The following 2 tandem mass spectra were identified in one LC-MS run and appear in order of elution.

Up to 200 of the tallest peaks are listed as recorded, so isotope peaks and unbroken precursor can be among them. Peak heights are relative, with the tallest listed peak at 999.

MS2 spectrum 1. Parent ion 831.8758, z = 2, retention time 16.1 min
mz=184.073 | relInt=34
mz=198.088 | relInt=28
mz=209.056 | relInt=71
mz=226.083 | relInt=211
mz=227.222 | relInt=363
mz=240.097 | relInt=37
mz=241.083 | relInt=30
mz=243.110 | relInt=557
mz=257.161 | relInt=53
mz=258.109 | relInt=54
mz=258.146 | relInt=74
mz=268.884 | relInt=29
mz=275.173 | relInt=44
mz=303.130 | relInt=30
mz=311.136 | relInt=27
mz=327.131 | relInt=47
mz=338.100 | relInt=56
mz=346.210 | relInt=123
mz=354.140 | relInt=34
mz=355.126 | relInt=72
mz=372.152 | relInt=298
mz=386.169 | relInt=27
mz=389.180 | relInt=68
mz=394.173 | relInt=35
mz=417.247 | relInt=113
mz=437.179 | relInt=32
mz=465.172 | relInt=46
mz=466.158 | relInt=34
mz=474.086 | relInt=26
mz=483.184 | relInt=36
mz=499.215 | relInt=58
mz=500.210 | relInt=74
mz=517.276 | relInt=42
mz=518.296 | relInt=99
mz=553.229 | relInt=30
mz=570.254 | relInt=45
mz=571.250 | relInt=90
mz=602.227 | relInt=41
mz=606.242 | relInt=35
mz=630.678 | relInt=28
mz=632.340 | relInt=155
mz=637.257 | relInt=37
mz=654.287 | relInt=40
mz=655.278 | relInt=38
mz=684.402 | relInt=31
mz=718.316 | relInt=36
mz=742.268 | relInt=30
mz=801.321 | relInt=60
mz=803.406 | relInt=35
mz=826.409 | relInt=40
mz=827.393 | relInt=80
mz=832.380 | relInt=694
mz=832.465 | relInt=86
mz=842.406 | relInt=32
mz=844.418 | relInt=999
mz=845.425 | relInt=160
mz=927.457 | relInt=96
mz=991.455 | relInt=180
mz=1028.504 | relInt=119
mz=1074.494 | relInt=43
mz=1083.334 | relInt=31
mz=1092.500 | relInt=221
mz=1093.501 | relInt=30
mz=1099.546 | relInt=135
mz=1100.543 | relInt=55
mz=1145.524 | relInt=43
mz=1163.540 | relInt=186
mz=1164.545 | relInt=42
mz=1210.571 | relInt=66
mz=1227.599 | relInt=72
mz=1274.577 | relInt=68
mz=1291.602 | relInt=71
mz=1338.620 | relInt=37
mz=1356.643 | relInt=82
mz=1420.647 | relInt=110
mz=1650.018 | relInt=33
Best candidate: NQEQATM[Oxidation]PDNTAAQK
Reliability: almost certain, 99%
Alternative assignments: none
Taxon: Danio rerio
Residues whose order the peaks leave open: N1-Q2, P8-D9, Q14-K15
Interpreted peaks: 275.173 -> y2 | 346.210 -> y3 | 417.247 -> y4 | 518.296 -> y5 | 632.340 -> y6 | 844.418 -> y8 | 991.455 -> y9 | 1092.500 -> y10 | 1163.540 -> y11 | 1291.602 -> y12 | 1420.647 -> y13 | 243.110 -> b2 | 372.152 -> b3 | 500.210 -> b4 | 571.250 -> b5 | 257.161 -> y2-H2O | 258.146 -> y2-NH3 | 826.409 -> y8-H2O | 827.393 -> y8-NH3 | 927.457 -> y9-CH4SO | 1028.504 -> y10-CH4SO | 1074.494 -> y10-H2O | 1099.546 -> y11-CH4SO | 1145.524 -> y11-H2O | 1227.599 -> y12-CH4SO | 1274.577 -> y12-NH3 | 1356.643 -> y13-CH4SO | 226.083 -> b2-NH3 | 354.140 -> b3-H2O | 355.126 -> b3-NH3 | 483.184 -> b4-NH3 | 654.287 -> b6-H2O | 801.321 -> b7-H2O | 240.097 -> internal QE-H2O | 258.109 -> internal QE | 327.131 -> internal PDN | 386.169 -> internal QEQ | 499.215 -> internal PDNTA | 570.254 -> internal PDNTAA | 845.425 -> y8 isotope | 1093.501 -> y10 isotope | 1100.543 -> y11-CH4SO isotope | 1164.545 -> y11 isotope

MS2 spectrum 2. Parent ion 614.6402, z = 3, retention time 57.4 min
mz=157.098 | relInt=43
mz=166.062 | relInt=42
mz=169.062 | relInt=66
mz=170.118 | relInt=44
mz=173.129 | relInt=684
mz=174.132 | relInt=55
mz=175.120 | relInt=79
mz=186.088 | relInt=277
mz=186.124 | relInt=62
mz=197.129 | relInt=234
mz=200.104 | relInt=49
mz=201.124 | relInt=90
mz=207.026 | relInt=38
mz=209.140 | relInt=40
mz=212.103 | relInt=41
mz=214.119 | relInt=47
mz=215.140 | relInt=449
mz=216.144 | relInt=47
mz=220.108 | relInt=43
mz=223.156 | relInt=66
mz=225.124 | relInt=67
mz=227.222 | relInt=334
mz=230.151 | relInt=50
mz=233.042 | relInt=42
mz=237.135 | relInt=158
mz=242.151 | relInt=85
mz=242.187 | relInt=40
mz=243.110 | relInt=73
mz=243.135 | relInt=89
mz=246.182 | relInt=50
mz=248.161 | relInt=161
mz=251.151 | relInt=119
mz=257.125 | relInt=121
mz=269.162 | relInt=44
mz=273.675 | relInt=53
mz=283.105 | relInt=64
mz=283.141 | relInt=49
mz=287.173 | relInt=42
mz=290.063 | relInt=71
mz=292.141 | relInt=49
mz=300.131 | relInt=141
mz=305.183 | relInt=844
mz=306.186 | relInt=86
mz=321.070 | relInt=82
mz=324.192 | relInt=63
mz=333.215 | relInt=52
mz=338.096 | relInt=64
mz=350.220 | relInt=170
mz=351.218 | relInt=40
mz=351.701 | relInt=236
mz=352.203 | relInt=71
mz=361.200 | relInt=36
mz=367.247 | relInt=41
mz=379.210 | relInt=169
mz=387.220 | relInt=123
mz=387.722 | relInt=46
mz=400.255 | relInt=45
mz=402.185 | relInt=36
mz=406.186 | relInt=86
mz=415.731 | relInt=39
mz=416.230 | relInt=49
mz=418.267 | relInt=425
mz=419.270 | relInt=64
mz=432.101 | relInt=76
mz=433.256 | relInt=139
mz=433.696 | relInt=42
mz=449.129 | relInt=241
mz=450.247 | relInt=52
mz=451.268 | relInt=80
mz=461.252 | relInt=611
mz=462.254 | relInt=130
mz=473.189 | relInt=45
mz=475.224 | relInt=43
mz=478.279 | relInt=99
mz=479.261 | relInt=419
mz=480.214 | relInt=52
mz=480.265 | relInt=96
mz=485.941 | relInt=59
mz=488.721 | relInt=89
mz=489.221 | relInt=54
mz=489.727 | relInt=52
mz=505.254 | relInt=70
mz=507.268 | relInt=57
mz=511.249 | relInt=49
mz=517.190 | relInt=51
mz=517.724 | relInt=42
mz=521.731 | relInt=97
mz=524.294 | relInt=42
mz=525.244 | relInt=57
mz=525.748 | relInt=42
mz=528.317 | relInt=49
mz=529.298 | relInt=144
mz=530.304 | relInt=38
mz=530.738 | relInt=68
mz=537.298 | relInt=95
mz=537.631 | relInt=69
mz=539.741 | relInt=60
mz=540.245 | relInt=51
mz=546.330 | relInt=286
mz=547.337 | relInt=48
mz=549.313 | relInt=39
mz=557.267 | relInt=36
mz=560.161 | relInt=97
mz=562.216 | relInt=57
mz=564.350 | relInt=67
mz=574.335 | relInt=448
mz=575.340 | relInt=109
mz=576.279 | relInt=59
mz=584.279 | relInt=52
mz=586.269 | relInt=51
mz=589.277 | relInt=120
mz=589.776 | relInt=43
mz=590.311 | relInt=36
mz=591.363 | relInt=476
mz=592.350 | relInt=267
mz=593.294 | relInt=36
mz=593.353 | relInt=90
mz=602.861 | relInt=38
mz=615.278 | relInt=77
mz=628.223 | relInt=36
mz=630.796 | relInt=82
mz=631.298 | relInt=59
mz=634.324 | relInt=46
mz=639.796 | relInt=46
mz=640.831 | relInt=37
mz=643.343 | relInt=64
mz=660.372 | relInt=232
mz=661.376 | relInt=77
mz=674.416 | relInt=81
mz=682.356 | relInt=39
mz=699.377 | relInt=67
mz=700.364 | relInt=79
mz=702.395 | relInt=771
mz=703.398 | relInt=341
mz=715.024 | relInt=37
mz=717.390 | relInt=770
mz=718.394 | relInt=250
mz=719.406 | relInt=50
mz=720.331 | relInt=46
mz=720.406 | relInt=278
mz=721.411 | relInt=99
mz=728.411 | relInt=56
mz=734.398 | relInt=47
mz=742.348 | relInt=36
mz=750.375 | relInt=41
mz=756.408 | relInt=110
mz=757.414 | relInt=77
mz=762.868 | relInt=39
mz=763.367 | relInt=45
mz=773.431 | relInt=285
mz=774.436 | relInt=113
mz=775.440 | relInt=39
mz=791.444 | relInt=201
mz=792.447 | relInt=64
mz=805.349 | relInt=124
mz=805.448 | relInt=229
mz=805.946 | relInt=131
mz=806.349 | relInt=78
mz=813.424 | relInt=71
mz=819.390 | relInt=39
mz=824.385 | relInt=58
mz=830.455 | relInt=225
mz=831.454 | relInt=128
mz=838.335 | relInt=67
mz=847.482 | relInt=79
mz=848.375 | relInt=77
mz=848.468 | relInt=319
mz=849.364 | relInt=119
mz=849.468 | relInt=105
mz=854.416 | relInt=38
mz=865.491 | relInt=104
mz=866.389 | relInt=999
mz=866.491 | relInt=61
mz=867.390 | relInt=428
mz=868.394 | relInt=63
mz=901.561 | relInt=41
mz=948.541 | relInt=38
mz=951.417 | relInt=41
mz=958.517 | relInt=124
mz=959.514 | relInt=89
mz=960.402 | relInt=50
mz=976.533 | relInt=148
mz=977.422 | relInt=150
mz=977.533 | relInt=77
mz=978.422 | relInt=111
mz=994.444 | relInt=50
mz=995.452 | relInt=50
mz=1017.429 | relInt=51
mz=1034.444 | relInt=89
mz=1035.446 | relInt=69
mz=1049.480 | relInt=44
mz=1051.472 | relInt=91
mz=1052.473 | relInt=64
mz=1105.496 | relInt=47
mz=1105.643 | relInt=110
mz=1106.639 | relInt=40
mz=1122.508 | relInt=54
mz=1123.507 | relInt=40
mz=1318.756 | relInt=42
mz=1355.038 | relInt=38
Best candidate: EIVHIQAGQC[+45.9877]GNQIGTK
Reliability: highly likely, 90%
Alternative assignments: none
Taxon: Danio rerio
Interpreted peaks: 248.161 -> y2 | 305.183 -> y3 | 418.267 -> y4 | 546.330 -> y5 | 660.372 -> y6 | 717.390 -> y7 | 866.389 -> y8 | 433.696 -> y8 2+ | 994.444 -> y9 | 1051.472 -> y10 | 1122.508 -> y11 | 243.135 -> b2 | 479.261 -> b4 | 592.350 -> b5 | 720.406 -> b6 | 791.444 -> b7 | 848.468 -> b8 | 976.533 -> b9 | 230.151 -> y2-H2O | 287.173 -> y3-H2O | 400.255 -> y4-H2O | 201.124 -> y4-NH3 2+ | 528.317 -> y5-H2O | 529.298 -> y5-NH3 | 643.343 -> y6-NH3 | 699.377 -> y7-H2O | 700.364 -> y7-NH3 | 848.375 -> y8-H2O | 849.364 -> y8-NH3 | 977.422 -> y9-NH3 | 488.721 -> y9-H2O 2+ | 1034.444 -> y10-NH3 | 517.724 -> y10-NH3 2+ | 1105.496 -> y11-NH3 | 742.348 -> y14-NH3 2+ | 225.124 -> b2-H2O | 324.192 -> b3-H2O | 461.252 -> b4-H2O | 574.335 -> b5-H2O | 702.395 -> b6-H2O | 351.701 -> b6-H2O 2+ | 773.431 -> b7-H2O | 387.220 -> b7-H2O 2+ | 830.455 -> b8-H2O | 415.731 -> b8-H2O 2+ | 958.517 -> b9-H2O | 639.796 -> b12-H2O 2+ | 215.140 -> a2 | 451.268 -> a4 | 564.350 -> a5 | 186.088 -> internal GQ | 200.104 -> internal QA | 207.026 -> internal C[+45.9877]G | 209.140 -> internal VH-CO | 223.156 -> internal HI-CO | 237.135 -> internal VH | 242.151 -> internal IQ | 243.110 -> internal NQ | 251.151 -> internal HI | 257.125 -> internal QAG | 300.131 -> internal GNQ | 321.070 -> internal C[+45.9877]GN | 350.220 -> internal IVH | 379.210 -> internal HIQ | 449.129 -> internal QC[+45.9877]GN | 450.247 -> internal HIQA | 478.279 -> internal VHIQ | 216.144 -> a2 isotope | 306.186 -> y3 isotope | 352.203 -> b6-H2O 2+ isotope | 387.722 -> b7-H2O 2+ isotope | 419.270 -> y4 isotope | 462.254 -> b4-H2O isotope | 480.265 -> b4 isotope | 489.221 -> y9-H2O 2+ isotope | 489.727 -> y9-H2O 2+ 2nd isotope | 530.304 -> y5-NH3 isotope | 547.337 -> y5 isotope | 575.340 -> b5-H2O isotope | 593.353 -> b5 isotope | 661.376 -> y6 isotope | 703.398 -> b6-H2O isotope | 718.394 -> y7 isotope | 721.411 -> b6 isotope | 774.436 -> b7-H2O isotope | 775.440 -> b7-H2O 2nd isotope | 792.447 -> b7 isotope | 831.454 -> b8-H2O isotope | 849.468 -> b8 isotope | 867.390 -> y8 isotope | 868.394 -> y8 2nd isotope | 959.514 -> b9-H2O isotope | 977.533 -> b9 isotope | 978.422 -> y9-NH3 isotope | 995.452 -> y9 isotope | 1035.446 -> y10-NH3 isotope | 1052.473 -> y10 isotope | 1123.507 -> y11 isotope

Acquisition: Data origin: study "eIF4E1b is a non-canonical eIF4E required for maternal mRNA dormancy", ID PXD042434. Biological source: Danio rerio. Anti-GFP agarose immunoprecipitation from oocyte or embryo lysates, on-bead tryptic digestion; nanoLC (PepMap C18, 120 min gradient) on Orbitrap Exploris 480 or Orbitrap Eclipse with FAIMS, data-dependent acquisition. Proteolysis was carried out with trypsin. Note that fragmentation was by HCD.